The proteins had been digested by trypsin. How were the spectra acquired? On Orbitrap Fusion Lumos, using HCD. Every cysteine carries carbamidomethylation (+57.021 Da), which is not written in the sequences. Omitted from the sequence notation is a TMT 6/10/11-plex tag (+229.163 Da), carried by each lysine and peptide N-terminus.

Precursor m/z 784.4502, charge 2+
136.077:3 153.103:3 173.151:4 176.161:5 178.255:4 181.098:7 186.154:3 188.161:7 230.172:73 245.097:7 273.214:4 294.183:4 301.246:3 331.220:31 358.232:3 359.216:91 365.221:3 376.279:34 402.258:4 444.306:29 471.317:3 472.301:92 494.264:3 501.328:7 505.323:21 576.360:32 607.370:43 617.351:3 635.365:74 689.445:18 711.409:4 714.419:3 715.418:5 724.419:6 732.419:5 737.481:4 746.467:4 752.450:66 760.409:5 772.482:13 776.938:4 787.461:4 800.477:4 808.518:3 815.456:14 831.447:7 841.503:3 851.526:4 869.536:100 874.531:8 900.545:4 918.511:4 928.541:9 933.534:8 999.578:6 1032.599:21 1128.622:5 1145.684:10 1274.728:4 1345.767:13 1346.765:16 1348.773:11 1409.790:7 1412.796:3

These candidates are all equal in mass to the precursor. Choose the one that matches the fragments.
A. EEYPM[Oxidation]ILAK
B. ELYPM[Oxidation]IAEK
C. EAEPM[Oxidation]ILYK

Answer: B
Series b and y, matched ions: 2 for A, 9 for B and 2 for C.

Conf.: very strong
Peak labels: 869.54: y6-CH4SO, 472.30: b2, 359.22: b1, 635.37: b3, 230.17: whole tag, 752.45: precursor-CH4SO++, 607.37: a3, 376.28: y1, 576.36: y3, 331.22: a1, 444.31: a2, 505.32: y2, 1032.60: y7-CH4SO, 689.45: y4, 815.46: b5-CH4SO, 772.48: y5-CH4SO, 1145.68: y8-CH4SO, 928.54: b6-CH4SO, 933.53: y6, 245.10: int PM[Oxidation], 999.58: b7-CH4SO, 1128.62: b8-CH4SO, 732.42: b4, 136.08: Y immonium, 617.35: b3-H2O